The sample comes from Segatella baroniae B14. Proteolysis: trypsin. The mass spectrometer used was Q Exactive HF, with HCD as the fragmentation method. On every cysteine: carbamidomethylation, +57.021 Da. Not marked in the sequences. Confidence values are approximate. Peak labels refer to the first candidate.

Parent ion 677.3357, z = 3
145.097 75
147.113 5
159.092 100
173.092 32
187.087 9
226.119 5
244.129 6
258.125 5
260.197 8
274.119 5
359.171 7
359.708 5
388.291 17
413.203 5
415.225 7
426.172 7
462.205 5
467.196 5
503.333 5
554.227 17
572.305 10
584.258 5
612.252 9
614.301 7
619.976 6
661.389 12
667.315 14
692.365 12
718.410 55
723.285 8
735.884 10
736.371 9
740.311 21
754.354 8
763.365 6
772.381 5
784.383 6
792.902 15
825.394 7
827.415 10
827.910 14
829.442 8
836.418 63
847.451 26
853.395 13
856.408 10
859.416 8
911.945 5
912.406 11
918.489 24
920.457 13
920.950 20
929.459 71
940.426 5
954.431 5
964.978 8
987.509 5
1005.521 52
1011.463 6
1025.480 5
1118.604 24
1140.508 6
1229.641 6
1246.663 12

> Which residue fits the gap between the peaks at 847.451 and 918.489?
A gap of 71.038 fits alanine (A), residue mass 71.037.

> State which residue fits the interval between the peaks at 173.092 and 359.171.
A residue mass of 186.079, that of tryptophan (W), matches the observed gap of 186.079.

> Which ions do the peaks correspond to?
[(145.097, "a2"), (147.113, "y1"), (159.092, "immonium W"), (173.092, "b2"), (244.129, "int(DK)"), (258.125, "int(AW)"), (260.197, "y2"), (274.119, "int(WS)"), (359.171, "b3"), (359.708, "y7++"), (388.291, "y3"), (415.225, "y8-H2O++"), (426.172, "int(SNSH)"), (619.976, "y17+++"), (661.389, "y6"), (692.365, "y13++"), (718.410, "y7"), (735.884, "y14++"), (784.383, "y15-NH3++"), (792.902, "y15++"), (827.415, "y16-H2O++"), (827.910, "y16-NH3++"), (829.442, "y8-H2O"), (836.418, "y16++"), (847.451, "y8"), (918.489, "y9"), (920.457, "y17-H2O++"), (920.950, "y17-NH3++"), (929.459, "y17++"), (964.978, "y18++"), (987.509, "y10-H2O"), (1005.521, "y10"), (1025.480, "b9"), (1118.604, "y11"), (1229.641, "y12-NH3"), (1246.663, "y12")]

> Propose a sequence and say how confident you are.
TAWSNSHQISAEGGTDKIK (secure, 99%)